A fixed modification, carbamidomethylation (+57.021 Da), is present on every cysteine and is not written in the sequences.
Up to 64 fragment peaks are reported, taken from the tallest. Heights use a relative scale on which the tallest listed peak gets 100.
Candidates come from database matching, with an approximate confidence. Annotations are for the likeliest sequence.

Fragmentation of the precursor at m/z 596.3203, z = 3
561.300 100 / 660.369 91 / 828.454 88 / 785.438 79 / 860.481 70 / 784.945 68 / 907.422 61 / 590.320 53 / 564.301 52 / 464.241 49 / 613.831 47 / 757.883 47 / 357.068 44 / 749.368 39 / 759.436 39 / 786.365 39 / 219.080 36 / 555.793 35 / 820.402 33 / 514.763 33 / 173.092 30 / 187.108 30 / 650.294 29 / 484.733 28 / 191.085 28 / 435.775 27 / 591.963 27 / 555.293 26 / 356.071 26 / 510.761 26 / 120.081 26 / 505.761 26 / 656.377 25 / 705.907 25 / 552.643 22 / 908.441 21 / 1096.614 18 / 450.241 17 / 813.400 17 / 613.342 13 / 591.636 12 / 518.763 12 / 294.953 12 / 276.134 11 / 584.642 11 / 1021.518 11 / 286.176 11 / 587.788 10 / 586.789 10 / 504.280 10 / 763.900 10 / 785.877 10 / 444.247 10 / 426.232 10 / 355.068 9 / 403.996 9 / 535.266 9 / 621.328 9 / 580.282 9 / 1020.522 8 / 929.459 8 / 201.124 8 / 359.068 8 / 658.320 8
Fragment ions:
| m/z | ion |
|---|---|
| 187.108 | int. VS |
| 191.085 | a2 |
| 201.124 | int. TV |
| 219.080 | b2 |
| 464.241 | b9^2 |
| 504.280 | y4 |
| 505.761 | b10-18^2 |
| 514.763 | b10^2 |
| 552.643 | y16^3 |
| 555.293 | b11-18^2 |
| 555.793 | b11-18^2 iso1 |
| 561.300 | y5 |
| 564.301 | b11^2 |
| 590.320 | p-18^3 |
| 613.831 | b12^2 |
| 656.377 | y12^2 |
| 660.369 | y6 |
| 705.907 | y13^2 |
| 759.436 | y7 |
| 784.945 | y15^2 |
| 828.454 | y16^2 |
| 860.481 | y8 |
| 1096.614 | y10 |
Candidate sequences:
- MSGTVSKHVTVVGELSR: 99%
Modified residues: none
Molecular formula: C75H131N23O25S
Matched intensity: 54%
Backbone bonds with an ion: 10 of 16
Protein match: Vacuolar protein sorting-associated protein 45 (VPS45, Q9NRW7)
Residues: 324-340
Species: Homo sapiens
Precursor neutral mass: 1785.939 Da

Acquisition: Sample origin: Homo sapiens. The proteins were cleaved with trypsin. The data were collected using HCD fragmentation.